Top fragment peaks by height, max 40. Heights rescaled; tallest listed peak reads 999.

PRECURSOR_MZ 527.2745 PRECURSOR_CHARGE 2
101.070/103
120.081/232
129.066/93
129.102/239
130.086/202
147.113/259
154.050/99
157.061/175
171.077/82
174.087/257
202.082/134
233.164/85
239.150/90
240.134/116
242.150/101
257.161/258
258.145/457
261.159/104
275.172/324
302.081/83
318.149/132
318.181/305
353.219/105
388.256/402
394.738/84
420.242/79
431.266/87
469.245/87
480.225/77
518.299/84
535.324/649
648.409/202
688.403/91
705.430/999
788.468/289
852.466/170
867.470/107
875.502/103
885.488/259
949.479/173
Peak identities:
y1 +K: 147.113
y2 +Q: 275.172
y3 +L: 388.256
y4 +F: 535.324
y5 +L: 648.409
y6 +G: 705.430
y6^2+: 353.219
y7 +M(ox): 852.466
b2 +NS: 202.082
y1-18: 129.102
y1-17: 130.086
y2-18: 257.161
y2-17: 258.145
y4-17: 518.299
y6-17: 688.403
y7-64: 788.468
y8-64: 875.502
a2: 174.087
int. LF-28: 233.164
int. LQ: 242.150
int. LF: 261.159
int. M(ox)GL: 318.149
int. GLF: 318.181
int. GLFL: 431.266
immonium Q: 101.070
immonium F: 120.081
Candidates, best first: {"NSM(ox)GLFLQK": "high"}
Mods: oxidation on M3
Elemental formula: C46H76N12O14S
Calculated monoisotopic mass: 1052.5325 Da
Intensity explained: 80%
Backbone bonds with an ion: 7 of 8
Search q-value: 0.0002
Source protein: Squalene synthase (FDFT1, P37268)
Observed mass: 1052.534 Da

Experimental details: Taxonomy: Homo sapiens. The spectra come from peptides that were not subjected to protease digestion. Instrument for these spectra: Orbitrap Fusion.